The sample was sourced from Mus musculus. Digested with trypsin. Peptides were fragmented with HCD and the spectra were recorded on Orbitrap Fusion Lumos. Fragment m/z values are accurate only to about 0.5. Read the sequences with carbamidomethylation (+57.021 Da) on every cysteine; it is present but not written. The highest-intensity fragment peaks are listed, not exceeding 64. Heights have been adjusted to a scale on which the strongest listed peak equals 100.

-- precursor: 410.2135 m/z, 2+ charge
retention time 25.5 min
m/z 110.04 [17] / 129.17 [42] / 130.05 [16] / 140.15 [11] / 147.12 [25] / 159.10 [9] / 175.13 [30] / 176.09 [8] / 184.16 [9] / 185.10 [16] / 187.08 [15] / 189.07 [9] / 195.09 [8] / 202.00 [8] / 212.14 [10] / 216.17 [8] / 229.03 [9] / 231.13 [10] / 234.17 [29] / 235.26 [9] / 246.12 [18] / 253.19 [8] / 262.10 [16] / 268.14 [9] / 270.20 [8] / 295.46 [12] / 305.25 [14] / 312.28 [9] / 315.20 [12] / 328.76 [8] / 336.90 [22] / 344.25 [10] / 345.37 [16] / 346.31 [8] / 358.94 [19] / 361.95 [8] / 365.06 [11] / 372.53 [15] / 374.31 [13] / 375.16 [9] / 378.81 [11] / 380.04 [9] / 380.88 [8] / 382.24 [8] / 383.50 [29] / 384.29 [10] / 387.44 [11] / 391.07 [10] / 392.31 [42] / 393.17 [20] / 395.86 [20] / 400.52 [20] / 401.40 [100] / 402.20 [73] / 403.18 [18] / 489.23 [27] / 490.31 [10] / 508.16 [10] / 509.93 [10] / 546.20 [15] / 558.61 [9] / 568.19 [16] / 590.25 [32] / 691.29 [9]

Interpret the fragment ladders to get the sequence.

Precursor: m/z 410.2135; charge: 2+; neutral mass: 818.412 Da.

From the C-terminus, the y series, with water plus one proton (19.018) as its origin:
y1 147.12: +128.10 = K/Q
y2 234.17: +87.05 = S
y3 305.25: +71.08 = A
y4 402.20: +96.95 = P
y5 489.23: +87.03 = S
y6 590.25: +101.02 = T
y7 691.29: +101.04 = T
How far from the last y ion to MH+? 128.13 = K/Q

Assigned peptide QTTSPASK, theoretical mass 818.413 Da. Telling K from Q takes more than these masses.

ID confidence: 99%
Fragment ions:
y1 +K 147.12
y2 +S 234.17
y3 +A 305.25
y4 +P 402.20
y5 +S 489.23
y6 +T 590.25
y7 +T 691.29
y1-H2O 129.17
b2-H2O 212.14
prec-H2O(2+) 401.40
y4 iso1 403.18
y5 iso1 490.31